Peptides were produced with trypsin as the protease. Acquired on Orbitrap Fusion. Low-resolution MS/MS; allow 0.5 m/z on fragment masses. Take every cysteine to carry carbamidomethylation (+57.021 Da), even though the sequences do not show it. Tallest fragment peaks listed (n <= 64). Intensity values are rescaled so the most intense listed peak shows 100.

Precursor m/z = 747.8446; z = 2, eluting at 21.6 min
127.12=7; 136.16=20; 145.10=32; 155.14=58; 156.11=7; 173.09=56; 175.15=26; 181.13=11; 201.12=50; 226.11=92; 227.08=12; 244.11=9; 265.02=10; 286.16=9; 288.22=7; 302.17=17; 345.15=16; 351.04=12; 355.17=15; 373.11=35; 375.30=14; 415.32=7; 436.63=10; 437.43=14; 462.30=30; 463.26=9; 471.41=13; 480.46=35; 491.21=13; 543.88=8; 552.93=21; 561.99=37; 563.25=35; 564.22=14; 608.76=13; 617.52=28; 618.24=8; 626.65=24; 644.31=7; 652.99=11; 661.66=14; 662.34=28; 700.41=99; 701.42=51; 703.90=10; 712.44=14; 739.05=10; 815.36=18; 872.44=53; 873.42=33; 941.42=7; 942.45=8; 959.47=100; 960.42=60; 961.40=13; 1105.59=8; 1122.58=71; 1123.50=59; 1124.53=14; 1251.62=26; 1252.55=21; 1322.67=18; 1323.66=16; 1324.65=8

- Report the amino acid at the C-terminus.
  That is arginine (R).

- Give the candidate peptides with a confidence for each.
  ATAEYSGDHTSSIR (very high)

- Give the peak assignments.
  175.15 = y1, 288.22 = y2, 375.30 = y3, 462.30 = y4, 563.25 = y5, 700.41 = y6, 815.36 = y7, 872.44 = y8, 959.47 = y9, 480.46 = y9++, 1122.58 = y10, 561.99 = y10++, 1251.62 = y11, 1322.67 = y12, 712.44 = y13++, 173.09 = b2, 244.11 = b3, 373.11 = b4, 941.42 = y9-H2O, 942.45 = y9-NH3, 471.41 = y9-H2O++, 1105.59 = y10-NH3, 552.93 = y10-H2O++, 652.99 = y12-H2O++, 155.14 = b2-H2O, 226.11 = b3-H2O, 355.17 = b4-H2O, 662.34 = b7-H2O, 145.10 = a2, 345.15 = a4, 739.05 = prec-H2O++, 136.16 = immonium Y, 463.26 = y4 isotope, 564.22 = y5 isotope, 701.42 = y6 isotope, 873.42 = y8 isotope, 960.42 = y9 isotope, 1123.50 = y10 isotope, 1252.55 = y11 isotope, 1323.66 = y12 isotope